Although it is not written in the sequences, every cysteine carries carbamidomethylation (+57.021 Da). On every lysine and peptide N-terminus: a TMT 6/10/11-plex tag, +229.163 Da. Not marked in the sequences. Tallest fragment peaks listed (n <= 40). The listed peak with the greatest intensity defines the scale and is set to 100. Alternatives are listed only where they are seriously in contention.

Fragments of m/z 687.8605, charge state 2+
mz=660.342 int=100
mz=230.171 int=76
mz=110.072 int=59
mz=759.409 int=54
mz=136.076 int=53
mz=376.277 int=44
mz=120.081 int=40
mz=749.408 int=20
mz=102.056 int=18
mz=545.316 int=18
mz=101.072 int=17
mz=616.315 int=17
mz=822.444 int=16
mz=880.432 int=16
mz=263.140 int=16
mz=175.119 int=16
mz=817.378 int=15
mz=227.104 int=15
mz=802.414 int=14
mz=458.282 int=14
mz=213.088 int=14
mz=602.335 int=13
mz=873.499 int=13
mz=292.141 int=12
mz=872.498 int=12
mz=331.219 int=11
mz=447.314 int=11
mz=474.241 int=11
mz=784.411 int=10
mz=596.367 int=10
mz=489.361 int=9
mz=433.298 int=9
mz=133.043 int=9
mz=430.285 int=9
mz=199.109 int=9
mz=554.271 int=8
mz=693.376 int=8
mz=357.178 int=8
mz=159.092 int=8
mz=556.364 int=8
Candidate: EQEVAEERR
Est. probability: 0.80
Ion assignments: 101.072 = immonium Q, 102.056 = immonium E, 175.119 = y1+, 230.171 = tag ion, 331.219 = y2+, 357.178 = internal QEV, 616.315 = b3+, 660.342 = y5+, 759.409 = y6+

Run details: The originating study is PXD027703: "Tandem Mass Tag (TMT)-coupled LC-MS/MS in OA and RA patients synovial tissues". The sample material stems from Homo sapiens. Recorded for this sample: run type: fraction series; material: synovial tissue; mixed groups: rheumatoid arthritis pools and osteoarthritis pools; extract: high pH reversed-phase peptide fraction. The peptides result from digestion with trypsin. Instrument used: Q Exactive. Fragmentation used: HCD.